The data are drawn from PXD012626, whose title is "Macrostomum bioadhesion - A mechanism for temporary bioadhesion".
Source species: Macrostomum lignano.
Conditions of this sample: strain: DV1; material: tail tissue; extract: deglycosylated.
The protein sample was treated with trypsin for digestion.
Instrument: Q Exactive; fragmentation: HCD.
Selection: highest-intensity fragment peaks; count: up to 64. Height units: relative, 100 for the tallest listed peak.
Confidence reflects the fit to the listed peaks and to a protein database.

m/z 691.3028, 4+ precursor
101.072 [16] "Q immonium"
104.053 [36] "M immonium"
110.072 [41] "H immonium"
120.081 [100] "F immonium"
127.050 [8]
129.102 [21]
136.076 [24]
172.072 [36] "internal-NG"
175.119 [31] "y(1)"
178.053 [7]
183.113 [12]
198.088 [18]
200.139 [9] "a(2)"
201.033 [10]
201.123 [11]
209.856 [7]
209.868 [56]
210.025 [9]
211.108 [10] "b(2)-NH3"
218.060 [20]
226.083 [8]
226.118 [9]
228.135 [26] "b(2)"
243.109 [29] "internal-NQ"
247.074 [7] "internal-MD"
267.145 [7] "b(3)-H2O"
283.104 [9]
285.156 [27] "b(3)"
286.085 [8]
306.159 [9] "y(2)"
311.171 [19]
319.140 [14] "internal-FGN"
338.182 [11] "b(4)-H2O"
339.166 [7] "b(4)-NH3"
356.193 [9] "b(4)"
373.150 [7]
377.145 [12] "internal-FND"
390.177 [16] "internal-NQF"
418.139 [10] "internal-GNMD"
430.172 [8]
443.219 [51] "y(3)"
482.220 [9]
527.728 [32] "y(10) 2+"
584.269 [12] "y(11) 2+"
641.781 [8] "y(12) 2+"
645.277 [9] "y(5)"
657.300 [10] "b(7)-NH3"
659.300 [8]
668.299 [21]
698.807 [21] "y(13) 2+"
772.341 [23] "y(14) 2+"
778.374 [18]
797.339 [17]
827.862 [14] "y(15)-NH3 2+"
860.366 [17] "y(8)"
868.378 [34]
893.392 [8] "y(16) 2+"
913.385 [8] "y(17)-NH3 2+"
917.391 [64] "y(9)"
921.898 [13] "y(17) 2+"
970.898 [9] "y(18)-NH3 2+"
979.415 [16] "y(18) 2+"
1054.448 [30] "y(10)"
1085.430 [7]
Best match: INGAFGNMDGNQFNDLHGGSASDHMR (very strong)
PTMs: none | Molecular formula: C113H168N38O40S2 | Theoretical neutral mass: 2761.1721 Da | Error: +3.6 ppm | Backbone bonds with an ion: 17 of 25